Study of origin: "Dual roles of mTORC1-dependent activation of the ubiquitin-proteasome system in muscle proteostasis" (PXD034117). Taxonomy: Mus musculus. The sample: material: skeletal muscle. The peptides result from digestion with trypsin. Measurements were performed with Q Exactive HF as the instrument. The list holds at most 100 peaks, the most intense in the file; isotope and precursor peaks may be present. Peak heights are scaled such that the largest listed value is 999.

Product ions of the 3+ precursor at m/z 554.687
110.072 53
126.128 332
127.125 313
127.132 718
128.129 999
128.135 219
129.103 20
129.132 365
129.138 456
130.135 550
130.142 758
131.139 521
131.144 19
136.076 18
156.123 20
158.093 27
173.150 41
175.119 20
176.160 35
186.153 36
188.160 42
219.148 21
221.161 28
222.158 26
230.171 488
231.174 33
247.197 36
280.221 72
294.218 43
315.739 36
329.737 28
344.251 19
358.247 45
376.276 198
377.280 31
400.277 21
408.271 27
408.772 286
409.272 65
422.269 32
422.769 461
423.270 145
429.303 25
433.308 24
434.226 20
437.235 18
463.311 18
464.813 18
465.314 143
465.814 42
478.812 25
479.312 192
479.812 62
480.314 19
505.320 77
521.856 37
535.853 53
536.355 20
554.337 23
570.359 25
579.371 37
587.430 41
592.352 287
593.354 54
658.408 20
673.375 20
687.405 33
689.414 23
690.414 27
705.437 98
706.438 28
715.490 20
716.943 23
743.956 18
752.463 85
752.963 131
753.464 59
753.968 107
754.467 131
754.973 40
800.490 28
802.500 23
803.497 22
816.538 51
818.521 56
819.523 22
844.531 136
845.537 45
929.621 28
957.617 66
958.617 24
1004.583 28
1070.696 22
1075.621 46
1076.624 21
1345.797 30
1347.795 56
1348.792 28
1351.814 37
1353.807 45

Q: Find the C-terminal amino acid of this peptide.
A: Lysine, K.

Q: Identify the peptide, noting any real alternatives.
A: [TMT6plex]-K[TMT6plex]AGELISEK[TMT6plex] (firm)

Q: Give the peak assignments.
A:
126.128	reporter ion
127.125	reporter ion
127.132	reporter ion
128.129	reporter ion
128.135	reporter ion
129.132	reporter ion
129.138	reporter ion
130.135	reporter ion
130.142	reporter ion
131.139	reporter ion
131.144	reporter ion
230.171	whole tag
231.174	whole tag M+1
294.218	b1++
329.737	b2++
358.247	b3++
376.276	y1
377.280	y1 M+1
422.769	b4++
423.270	b4++ M+1
479.312	b5++
479.812	b5++ M+1
480.314	b5++ M+2
505.320	y2
535.853	b6++
536.355	b6++ M+1
570.359	b7-H2O++
579.371	b7++
587.430	b1
592.352	y3
593.354	y3 M+1
705.437	y4
706.438	y4 M+1
715.490	b3
816.538	a4
818.521	y5
819.523	y5 M+1
844.531	b4
845.537	b4 M+1
929.621	a5
957.617	b5
958.617	b5 M+1
1004.583	y7
1070.696	b6
1075.621	y8
1076.624	y8 M+1

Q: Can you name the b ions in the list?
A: b1, b2, b3, b4, b5, b6 and b7.

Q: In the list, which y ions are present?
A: y1, y2, y3, y4, y5, y7 and y8.

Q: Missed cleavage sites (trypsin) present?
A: 1 in total, after K1.